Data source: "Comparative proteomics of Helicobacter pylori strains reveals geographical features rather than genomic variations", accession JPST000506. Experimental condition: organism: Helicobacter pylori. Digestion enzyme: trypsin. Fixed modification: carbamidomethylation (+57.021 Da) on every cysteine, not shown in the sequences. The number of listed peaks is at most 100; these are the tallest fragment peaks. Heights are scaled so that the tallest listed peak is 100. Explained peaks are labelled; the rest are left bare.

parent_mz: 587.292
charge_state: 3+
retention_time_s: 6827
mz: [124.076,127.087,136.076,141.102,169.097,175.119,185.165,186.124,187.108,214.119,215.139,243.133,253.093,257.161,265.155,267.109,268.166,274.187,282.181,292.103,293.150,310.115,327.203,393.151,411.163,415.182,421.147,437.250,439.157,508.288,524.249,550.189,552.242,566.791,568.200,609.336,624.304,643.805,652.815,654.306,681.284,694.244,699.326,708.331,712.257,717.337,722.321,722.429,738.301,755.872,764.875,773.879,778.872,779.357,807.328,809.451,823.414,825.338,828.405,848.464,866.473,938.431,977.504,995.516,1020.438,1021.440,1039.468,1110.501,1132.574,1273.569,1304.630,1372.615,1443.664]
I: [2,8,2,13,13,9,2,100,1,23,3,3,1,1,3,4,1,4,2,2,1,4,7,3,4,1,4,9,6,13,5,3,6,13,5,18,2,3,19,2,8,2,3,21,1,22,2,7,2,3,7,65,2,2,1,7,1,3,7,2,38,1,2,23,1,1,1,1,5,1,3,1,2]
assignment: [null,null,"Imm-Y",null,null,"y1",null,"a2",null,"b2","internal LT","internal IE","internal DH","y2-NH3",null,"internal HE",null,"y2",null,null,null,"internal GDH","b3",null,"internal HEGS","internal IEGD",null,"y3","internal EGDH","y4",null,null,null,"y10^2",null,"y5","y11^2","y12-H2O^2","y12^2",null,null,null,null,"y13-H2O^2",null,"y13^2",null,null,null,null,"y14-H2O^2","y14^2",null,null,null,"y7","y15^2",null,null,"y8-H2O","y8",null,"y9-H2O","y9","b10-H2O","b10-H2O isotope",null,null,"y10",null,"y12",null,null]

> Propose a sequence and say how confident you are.
1. NVIEGDHEGSLTAYVR: 99%

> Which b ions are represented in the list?
b2 and b3.

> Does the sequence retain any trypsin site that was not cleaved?
No site was missed.

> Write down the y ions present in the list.
y1, y2, y3, y4, y5, y7, y8, y9, y10, y11, y12, y13, y14 and y15.

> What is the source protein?
Polyisoprenoid-binding protein (DD751_01905, A0A1V3AAV3, Helicobacter pylori), residues 104 to 119 (not unique: other genes encoding it, 8).